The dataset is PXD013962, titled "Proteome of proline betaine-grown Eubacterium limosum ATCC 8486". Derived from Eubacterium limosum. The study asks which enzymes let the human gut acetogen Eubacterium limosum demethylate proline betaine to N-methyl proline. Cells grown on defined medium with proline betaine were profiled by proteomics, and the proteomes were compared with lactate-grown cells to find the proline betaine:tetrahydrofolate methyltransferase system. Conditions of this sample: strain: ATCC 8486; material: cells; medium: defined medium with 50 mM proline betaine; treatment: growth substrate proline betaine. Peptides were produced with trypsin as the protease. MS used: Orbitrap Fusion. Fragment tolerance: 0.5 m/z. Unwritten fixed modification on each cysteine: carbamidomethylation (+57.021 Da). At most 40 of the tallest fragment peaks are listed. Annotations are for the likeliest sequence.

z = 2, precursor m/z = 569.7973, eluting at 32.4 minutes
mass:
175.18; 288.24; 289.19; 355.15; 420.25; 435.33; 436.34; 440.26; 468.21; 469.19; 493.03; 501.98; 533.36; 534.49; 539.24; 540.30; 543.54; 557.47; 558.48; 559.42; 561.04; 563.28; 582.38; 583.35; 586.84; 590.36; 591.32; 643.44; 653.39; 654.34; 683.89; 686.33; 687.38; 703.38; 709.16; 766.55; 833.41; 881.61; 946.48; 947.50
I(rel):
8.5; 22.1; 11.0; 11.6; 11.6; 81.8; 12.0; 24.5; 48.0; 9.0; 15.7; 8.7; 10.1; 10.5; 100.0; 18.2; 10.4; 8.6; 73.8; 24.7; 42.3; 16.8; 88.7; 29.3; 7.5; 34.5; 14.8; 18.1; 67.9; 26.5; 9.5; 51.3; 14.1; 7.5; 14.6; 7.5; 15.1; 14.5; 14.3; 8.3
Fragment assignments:
175.18,y1 +R
288.24,y2 +I
435.33,y3 +F
582.38,y4 +F
653.39,y5 +A
766.55,y6 +L
881.61,y7 +D
355.15,b3-H2O
468.21,b4-H2O
539.24,b5-H2O
686.33,b6-H2O
833.41,b7-H2O
946.48,b8-H2O
561.04,precursor-H2O++
436.34,y3 iso1
583.35,y4 iso1
654.34,y5 iso1
Best match: EQDLAFFIR (prob. 99%)
Modified residues: none | Formula: C53H79N13O15 | Matched intensity: 63% | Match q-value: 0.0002